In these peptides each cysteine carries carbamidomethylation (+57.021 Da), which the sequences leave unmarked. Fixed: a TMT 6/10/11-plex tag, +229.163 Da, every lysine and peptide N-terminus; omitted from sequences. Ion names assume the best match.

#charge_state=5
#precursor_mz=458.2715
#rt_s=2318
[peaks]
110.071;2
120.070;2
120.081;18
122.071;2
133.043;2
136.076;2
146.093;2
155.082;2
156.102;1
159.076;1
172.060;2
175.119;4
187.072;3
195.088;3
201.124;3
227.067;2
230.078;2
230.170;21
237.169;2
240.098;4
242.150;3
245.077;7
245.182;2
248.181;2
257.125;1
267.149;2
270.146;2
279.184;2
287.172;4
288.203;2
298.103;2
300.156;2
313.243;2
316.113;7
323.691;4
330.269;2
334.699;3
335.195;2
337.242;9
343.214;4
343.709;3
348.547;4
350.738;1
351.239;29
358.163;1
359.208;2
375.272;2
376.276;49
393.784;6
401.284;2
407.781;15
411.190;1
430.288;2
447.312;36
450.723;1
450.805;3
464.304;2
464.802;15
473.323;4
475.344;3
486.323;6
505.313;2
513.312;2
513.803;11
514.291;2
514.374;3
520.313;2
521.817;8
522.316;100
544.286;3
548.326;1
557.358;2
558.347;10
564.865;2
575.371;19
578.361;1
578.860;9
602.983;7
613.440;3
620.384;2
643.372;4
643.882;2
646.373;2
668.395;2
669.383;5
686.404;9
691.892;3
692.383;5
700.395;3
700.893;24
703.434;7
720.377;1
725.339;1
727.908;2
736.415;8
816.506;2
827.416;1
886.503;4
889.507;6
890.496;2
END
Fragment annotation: 376.276 y1 +K, 447.312 y2 +A, 575.371 y3 +Q, 703.434 y4 +Q, 816.506 y5 +L, 351.239 b2++ +NK, 407.781 b3++ +L, 464.802 b4++ +N, 522.316 b5++ +D, 578.860 b6++ +L, 700.893 b8++ +ED, 736.415 b9++ +A, 430.288 y2-NH3, 557.358 y3-H2O, 558.347 y3-NH3, 686.404 y4-NH3, 343.709 y4-NH3++, 513.312 b5-H2O++, 513.803 b5-NH3++, 691.892 b8-H2O++, 692.383 b8-NH3++, 159.076 int(DA-CO), 187.072 int(DA), 227.067 int(ED-H2O), 230.078 int(ND), 242.150 int(LQ), 245.077 int(ED), 257.125 int(QQ), 298.103 int(EDA-H2O), 300.156 int(DAL), 316.113 int(EDA), 358.163 int(DLE), 230.170 tag ion
Matches:
- NKLNDLEDALQQAK (99%)
Mods: only the fixed ones; Formula: C91[13C]12H174N23[15N]3O31; Monoisotopic mass: 2286.3152 Da; Error: +2.6 ppm; Taxon: Homo sapiens; Measured neutral mass: 2286.321 Da; Order taken from the database: N1-K2, E7-D8

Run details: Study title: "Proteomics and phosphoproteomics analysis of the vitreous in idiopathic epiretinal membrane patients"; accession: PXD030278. The sample was sourced from Homo sapiens. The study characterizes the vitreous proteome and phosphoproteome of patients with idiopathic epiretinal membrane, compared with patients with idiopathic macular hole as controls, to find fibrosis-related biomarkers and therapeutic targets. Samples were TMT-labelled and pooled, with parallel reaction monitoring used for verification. Conditions of this sample: material: vitreous humor. The enzyme used for digestion was trypsin. The fragmentation method was HCD, and the measurements were made on Orbitrap Exploris 480.